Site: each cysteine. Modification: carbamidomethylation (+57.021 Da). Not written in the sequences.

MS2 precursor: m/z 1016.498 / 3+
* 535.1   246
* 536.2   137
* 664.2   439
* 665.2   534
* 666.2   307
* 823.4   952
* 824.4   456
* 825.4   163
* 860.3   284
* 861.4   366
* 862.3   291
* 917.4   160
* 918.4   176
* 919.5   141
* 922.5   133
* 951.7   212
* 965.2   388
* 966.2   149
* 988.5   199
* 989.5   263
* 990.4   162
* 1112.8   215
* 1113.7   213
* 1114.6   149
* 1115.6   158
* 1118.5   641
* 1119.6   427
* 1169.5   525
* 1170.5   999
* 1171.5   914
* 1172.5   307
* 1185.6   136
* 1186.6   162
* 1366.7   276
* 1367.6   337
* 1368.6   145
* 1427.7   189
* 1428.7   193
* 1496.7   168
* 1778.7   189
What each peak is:
mz,ion
823.4,y6
922.5,y7
1118.5,y9
1186.6,y20 2+
1427.7,b13
965.2,b17 2+
1112.8,b20 2+
860.3,y14 2+ or a8
824.4,y6 13C
1119.6,y9 13C
Proposed peptide: TLCEDGDPLDVLVLMQEPVVPMCFLR isolated at M+1
Confidence in the match: fairly high, 90%
Next best: none close
Modifications: only the fixed ones | Bonds covered: 5 of 25 | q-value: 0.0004 | Protein match: Soluble inorganic pyrophosphatase 2 (ppa2, Q949J1) | Protein positions: 70-95 | Species: Chlamydomonas reinhardtii | Residues whose order the peaks leave open: T1-G6, D7-V13, L14-E17, P18-V19, P21-R26

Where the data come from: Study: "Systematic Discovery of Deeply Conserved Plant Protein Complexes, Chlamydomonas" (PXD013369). Taxonomy: Chlamydomonas reinhardtii. Recorded for this sample: run type: fraction series; material: whole cells; fraction: 50. Proteins were proteolysed with trypsin. These are CID spectra. Fragments were measured at unit resolution, so match them within 0.5 m/z.